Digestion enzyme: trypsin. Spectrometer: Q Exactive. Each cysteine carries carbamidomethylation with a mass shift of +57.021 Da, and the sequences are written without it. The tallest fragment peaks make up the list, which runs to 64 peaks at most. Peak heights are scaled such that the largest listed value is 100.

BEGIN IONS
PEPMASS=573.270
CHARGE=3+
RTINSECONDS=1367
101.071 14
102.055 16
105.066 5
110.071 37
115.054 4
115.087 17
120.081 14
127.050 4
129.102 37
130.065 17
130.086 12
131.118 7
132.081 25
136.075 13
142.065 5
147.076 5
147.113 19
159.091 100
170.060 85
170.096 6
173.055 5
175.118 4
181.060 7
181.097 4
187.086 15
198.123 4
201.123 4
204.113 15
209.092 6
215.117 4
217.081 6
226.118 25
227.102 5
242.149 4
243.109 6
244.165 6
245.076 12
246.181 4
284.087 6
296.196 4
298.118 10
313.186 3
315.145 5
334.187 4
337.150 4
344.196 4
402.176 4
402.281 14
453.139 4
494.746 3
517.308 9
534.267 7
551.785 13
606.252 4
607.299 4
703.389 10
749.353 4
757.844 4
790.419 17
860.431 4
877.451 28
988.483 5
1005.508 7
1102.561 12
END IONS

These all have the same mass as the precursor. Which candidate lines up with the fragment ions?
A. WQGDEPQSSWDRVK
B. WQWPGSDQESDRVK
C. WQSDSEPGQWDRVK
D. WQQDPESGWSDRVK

A, i.e. WQGDEPQSSWDRVK. Per candidate, the matched b and y ions number 11 for A, 5 for B, 7 for C and 6 for D.

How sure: 99%
Peak identities: imm(Q) 101.071, imm(E) 102.055, y(1)-H2O 129.102, y(1)-NH3 130.086, y(1) 147.113, imm(W) 159.091, y(2) 246.181, b(2)-NH3 298.118, b(2) 315.145, y(3) 402.281, y(8)-NH3++ 494.746, y(4) 517.308, y(9)++ 551.785, y(10)-H2O++ 607.299, y(5) 703.389, y(13)-NH3++ 757.844, y(6) 790.419, y(7)-NH3 860.431, y(7) 877.451, y(8)-NH3 988.483, y(8) 1005.508, y(9) 1102.561